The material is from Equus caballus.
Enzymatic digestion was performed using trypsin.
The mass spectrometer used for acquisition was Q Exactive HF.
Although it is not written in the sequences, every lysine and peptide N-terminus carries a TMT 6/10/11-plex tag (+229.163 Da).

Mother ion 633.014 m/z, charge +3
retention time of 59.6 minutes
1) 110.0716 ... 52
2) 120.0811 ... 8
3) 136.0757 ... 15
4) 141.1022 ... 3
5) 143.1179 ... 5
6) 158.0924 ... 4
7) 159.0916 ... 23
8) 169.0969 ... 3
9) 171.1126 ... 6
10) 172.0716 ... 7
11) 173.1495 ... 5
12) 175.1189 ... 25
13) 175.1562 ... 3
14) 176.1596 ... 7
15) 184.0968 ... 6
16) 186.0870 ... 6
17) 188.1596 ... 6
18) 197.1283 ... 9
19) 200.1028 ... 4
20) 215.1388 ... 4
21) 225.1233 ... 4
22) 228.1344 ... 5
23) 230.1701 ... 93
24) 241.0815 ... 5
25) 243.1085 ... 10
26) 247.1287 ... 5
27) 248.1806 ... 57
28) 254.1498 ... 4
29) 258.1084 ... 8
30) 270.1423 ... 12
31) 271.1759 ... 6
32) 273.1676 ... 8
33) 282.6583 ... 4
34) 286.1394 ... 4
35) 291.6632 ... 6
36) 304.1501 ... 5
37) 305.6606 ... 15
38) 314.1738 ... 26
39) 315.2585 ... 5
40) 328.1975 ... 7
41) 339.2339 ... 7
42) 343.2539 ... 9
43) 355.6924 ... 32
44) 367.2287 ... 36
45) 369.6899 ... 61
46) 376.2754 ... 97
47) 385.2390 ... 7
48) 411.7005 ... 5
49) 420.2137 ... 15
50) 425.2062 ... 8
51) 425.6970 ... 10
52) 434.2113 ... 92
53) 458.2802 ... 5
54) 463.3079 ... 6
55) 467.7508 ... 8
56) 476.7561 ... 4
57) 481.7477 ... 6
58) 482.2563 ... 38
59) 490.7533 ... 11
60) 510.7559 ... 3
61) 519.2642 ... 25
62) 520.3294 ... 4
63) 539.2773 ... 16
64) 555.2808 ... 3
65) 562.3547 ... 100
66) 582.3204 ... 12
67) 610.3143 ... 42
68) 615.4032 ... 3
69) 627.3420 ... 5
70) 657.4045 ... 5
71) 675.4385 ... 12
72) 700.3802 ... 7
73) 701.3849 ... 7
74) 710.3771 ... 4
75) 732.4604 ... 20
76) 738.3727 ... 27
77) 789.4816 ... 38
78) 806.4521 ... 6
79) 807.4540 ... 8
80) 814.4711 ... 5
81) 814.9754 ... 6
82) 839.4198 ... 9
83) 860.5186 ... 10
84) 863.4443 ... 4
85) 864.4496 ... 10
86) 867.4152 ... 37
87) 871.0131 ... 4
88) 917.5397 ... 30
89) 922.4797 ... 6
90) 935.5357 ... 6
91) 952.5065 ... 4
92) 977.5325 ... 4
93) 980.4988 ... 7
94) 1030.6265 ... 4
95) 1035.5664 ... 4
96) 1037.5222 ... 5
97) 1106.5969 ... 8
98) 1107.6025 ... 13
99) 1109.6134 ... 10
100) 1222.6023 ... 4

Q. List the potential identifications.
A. HDGAQELGAGGLWK
ID confidence: confident
Could also be: -

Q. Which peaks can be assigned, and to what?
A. 376.2754: y1+, 562.3547: y2+, 675.4385: y3+, 732.4604: y4+, 789.4816: y5+, 860.5186: y6+, 917.5397: y7+, 1030.6265: y8+, 367.2287: b1+, 482.2563: b2+, 539.2773: b3+, 270.1423: b3++, 610.3143: b4+, 305.6606: b4++, 738.3727: b5+, 369.6899: b5++, 867.4152: b6+, 434.2113: b6++, 980.4988: b7+, 490.7533: b7++, 1037.5222: b8+, 519.2642: b8++, 1222.6023: b11+, 273.1676: y2-NH3++, 425.2062: b6-H2O++, 425.6970: b6-NH3++, 481.7477: b7-H2O++, 510.7559: b8-NH3++, 339.2339: a1+, 582.3204: a4+, 710.3771: a5+, 839.4198: a6+, 952.5065: a7+, 627.3420: p-NH3+++, 143.1179: LG-CO internal, 171.1126: LG internal, 186.0870: GAG internal, 200.1028: AQ internal, 228.1344: GGL internal, 243.1085: GAGG internal, 258.1084: QE internal, 110.0716: H immonium, 159.0916: W immonium, 230.1701: intact tag

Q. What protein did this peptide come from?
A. Haloacid dehalogenase-like hydrolase domain-containing 5 (HDHD5, A0A5F5PVW1), residues 352 to 365.

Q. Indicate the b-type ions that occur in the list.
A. b1, b2, b3, b4, b5, b6, b7, b8 and b11.

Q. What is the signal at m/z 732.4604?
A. m/z 732.4604 is assigned as y4+, that is, the last 4 residues (GLWK), charge 1+.